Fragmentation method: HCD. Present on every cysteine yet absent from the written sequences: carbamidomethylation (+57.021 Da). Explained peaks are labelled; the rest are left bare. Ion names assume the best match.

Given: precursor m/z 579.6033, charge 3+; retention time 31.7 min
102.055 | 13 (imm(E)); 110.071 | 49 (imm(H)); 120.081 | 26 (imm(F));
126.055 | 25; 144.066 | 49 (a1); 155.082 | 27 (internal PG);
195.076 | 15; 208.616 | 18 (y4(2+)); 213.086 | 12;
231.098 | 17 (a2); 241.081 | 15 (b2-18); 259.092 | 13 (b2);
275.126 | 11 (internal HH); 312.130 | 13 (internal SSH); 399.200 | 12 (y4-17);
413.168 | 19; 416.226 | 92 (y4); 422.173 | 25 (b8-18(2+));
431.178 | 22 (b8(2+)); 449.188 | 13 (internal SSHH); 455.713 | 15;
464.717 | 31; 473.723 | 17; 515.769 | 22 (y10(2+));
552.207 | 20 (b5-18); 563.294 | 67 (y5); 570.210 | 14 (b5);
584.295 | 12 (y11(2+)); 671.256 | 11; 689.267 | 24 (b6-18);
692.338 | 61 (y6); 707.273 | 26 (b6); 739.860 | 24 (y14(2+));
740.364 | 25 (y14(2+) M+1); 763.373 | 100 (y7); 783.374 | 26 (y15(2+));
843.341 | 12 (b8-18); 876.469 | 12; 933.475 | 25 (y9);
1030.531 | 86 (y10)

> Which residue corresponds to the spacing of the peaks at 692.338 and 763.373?
A residue mass of 71.037, that of alanine (A), matches the observed gap of 71.035.

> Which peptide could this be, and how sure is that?
(+42.01)-ESSSHHPGIAEFPSRG, probability 99%

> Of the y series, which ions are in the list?
y4, y5, y6, y7, y9, y10, y11, y14 and y15.